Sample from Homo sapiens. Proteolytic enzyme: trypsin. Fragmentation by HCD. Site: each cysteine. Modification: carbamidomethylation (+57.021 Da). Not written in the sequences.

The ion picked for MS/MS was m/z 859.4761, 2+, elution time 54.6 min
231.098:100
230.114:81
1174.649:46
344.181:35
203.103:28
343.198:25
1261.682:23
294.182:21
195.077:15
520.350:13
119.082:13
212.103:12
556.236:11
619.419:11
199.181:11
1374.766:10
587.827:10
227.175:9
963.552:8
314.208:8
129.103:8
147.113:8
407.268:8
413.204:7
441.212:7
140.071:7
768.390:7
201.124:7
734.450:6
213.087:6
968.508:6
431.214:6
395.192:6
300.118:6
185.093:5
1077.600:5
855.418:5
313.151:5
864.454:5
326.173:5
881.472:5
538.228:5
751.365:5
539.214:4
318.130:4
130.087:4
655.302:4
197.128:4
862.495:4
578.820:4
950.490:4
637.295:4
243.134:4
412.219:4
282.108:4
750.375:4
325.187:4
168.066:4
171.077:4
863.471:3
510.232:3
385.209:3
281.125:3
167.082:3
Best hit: TQILSPNTQDVLIFK picked at isotope +1
P(correct): 90%
Mods: none | Matched intensity: 56% | Bond coverage: 12 of 14 | From protein: N-acetylgalactosamine kinase (GALK2, Q01415)
Fragment annotation:
129.103 → y1-H2O
130.087 → y1-NH3
147.113 → y1
167.082 → internal SP-H2O
185.093 → internal SP
199.181 → internal IL-CO
201.124 → internal LS
212.103 → b2-H2O
213.087 → b2-NH3
227.175 → internal IL
230.114 → b2
294.182 → y2
313.151 → internal PNT
314.208 → internal ILS
325.187 → b3-H2O
326.173 → b3-NH3
343.198 → b3
407.268 → y3
412.219 → internal LSPN
441.212 → internal PNTQ
520.350 → y4
556.236 → internal PNTQD
578.820 → y10-H2O 2+
587.827 → y10 2+
619.419 → y5
655.302 → internal PNTQDV
734.450 → y6
963.552 → y8
1077.600 → y9
1174.649 → y10
1261.682 → y11
1374.766 → y12